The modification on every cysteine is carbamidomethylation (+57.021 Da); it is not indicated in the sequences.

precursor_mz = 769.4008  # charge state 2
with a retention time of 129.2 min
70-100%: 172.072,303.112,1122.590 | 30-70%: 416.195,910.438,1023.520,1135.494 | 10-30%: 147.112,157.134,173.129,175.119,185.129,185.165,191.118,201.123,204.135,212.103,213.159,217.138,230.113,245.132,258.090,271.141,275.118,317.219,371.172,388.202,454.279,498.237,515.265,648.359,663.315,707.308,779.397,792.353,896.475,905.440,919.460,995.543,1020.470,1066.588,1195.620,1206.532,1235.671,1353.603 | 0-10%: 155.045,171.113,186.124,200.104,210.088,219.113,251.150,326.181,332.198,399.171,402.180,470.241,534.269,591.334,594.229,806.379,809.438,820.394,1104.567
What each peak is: y1+ at 147.112; y2+ at 204.135; y3+ at 317.219; y4+ at 454.279; y5+ at 591.334; y6+ at 648.359; y7+ at 779.397; y8+ at 910.438; y9+ at 1023.520; y10+ at 1122.590; y11+ at 1235.671; b2+ at 172.072; b3+ at 303.112; b4+ at 416.195; b5+ at 515.265; y2-H2O+ at 186.124; b2-NH3+ at 155.045; b4-NH3+ at 399.171; b5-NH3+ at 498.237; a3+ at 275.118; a4+ at 388.202; LG internal at 171.113; IV-CO internal at 185.165; IV internal at 213.159; MI-CO internal at 217.138; MI internal at 245.132; HL internal at 251.150
Matches:
- GNMIVIMMGHHLGK (confidence 90%)
Mods: none; Formula: C66H112N20O16S3; Monoisotopic mass: 1536.7727 Da; Error: +9.3 ppm; Intensity explained: 57%; Peptide ends: one end was not made by the enzyme; Order not fixed by the main ion series: G1-N2

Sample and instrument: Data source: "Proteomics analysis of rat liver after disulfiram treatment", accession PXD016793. Species sampled: Rattus norvegicus. Conditions of this sample: strain: Sprague-Dawley; material: liver; treatment: disulfiram; dose: 100 mg/kg body weight; medium: standard diet; time: 12 weeks. The digest was prepared with trypsin. Acquired on Q Exactive with HCD.